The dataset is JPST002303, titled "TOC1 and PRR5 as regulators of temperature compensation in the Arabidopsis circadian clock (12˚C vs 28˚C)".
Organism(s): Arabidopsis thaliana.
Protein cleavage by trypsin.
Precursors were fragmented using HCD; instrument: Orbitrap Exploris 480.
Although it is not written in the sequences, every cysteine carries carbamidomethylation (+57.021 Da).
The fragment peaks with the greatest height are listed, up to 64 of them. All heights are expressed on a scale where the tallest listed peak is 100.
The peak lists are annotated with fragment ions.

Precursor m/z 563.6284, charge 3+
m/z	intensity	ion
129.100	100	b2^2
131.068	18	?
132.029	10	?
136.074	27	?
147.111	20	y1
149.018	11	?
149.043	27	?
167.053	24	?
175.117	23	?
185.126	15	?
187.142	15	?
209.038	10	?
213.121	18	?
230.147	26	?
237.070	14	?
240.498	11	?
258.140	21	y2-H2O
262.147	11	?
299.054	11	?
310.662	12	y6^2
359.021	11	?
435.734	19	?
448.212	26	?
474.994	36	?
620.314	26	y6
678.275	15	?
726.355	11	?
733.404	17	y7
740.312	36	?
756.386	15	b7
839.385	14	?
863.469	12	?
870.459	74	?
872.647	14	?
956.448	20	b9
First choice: KKPSDEAAEISGTVEK - probable, 90%
Error: +0.3 ppm | Explained intensity: 30% | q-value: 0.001 | Species: Arabidopsis thaliana | Neutral mass: 1687.863 Da | Order taken from the database: P3-A7, A8-E9, S11-E15